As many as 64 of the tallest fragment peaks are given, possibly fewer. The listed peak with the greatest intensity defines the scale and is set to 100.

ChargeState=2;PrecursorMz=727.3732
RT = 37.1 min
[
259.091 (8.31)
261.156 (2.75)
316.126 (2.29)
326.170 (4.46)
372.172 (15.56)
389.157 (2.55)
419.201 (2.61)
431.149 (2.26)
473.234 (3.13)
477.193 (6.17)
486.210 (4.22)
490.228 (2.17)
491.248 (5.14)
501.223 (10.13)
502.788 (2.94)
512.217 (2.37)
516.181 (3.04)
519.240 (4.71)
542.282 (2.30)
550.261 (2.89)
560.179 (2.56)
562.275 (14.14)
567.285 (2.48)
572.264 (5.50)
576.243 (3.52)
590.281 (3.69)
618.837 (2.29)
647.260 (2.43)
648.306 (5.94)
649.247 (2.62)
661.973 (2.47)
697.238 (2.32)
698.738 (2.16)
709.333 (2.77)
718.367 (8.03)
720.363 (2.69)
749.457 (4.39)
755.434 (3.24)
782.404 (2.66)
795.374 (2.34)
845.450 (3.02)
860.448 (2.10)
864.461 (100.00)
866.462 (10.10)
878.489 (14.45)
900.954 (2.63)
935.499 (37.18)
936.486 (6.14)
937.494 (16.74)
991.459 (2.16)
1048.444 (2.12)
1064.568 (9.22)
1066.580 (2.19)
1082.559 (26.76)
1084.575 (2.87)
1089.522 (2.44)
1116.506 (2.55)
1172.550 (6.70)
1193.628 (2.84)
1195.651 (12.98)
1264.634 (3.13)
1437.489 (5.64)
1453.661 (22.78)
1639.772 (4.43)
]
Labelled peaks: 864.461 is y7, 935.499 is y8, 1082.559 is y9, 1195.651 is y10, 259.091 is b2, 372.172 is b3, 519.240 is b4, 590.281 is b5, 1064.568 is y9-H2O, 501.223 is b4-H2O, 572.264 is b5-H2O, 491.248 is a4, 718.367 is p-H2O^2+, 261.156 is internal IF
Candidate: EEIFAPVC(+57.02)TFIK (confidence 90%)
Chemical formula: C68H104N14O19S
Calculated mass: 1452.7323 Da
Precursor error: -0.3 ppm
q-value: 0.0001
Protein: Aldehyde dehydrogenase domain-containing protein (PDIGIT_LOCUS11788, A0A9W4UPY7)
Position in protein: 399-410

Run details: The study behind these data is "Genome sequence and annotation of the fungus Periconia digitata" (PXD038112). The sample was sourced from Periconia digitata. Recorded for this sample: strain: Y3 (CNCM I-4278); material: mycelium. The digestion used trypsin. Instrument = timsTOF Pro.